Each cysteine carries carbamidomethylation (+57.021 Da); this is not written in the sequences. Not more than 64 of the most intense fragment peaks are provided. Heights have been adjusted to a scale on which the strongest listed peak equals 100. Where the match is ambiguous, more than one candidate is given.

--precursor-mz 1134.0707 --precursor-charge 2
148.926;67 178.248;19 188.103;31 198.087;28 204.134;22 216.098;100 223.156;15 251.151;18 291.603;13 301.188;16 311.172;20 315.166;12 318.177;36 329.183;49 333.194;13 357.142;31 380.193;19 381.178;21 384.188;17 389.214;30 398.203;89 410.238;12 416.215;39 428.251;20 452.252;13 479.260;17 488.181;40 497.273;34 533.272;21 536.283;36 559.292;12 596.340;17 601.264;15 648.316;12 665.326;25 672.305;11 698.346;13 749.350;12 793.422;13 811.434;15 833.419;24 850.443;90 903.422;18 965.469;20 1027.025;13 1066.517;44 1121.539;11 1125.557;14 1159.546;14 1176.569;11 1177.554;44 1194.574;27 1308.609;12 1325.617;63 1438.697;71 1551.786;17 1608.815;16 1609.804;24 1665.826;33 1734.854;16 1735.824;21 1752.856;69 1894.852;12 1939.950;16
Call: NTLSVSGGLLMQTN(+0.98)GKEFANGK
Match confidence: 0.99
Other candidates: none in contention
Modifications: deamidation on N14; Formula: C96H159N27O34S; Monoisotopic mass: 2266.1263 Da; Precursor mass error: +0.2 ppm; Intensity explained: 68%; Order not shown by the fragments: N1-T2, G21-K22
Labelled peaks:
m/z 188.103: a2
m/z 198.087: b2-H2O
m/z 204.134: y2
m/z 216.098: b2
m/z 301.188: a3
m/z 311.172: b3-H2O
m/z 315.166: internal GKE
m/z 318.177: y3
m/z 329.183: b3
m/z 389.214: y4
m/z 398.203: b4-H2O
m/z 416.215: b4
m/z 497.273: b5-H2O
m/z 536.283: y5
m/z 665.326: y6
m/z 698.346: b8-H2O
m/z 793.422: y7
m/z 811.434: b9-H2O
m/z 833.419: y16++
m/z 850.443: y8
m/z 965.469: y9
m/z 1066.517: y10
m/z 1125.557: prec-NH3++
m/z 1176.569: y11-H2O
m/z 1177.554: y11-NH3
m/z 1194.574: y11
m/z 1325.617: y12
m/z 1438.697: y13
m/z 1551.786: y14
m/z 1608.815: y15
m/z 1665.826: y16
m/z 1734.854: y17-H2O
m/z 1735.824: y17-NH3
m/z 1752.856: y17

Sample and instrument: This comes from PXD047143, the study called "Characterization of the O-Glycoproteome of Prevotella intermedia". Taxon: Prevotella intermedia ATCC 25611 = DSM 20706. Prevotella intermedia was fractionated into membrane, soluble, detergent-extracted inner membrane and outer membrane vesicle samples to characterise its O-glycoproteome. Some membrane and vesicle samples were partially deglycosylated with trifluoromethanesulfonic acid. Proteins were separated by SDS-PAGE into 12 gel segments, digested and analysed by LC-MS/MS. Conditions of this sample: strain: ATCC 25611. Digest: trypsin. Recorded on Orbitrap Fusion Lumos.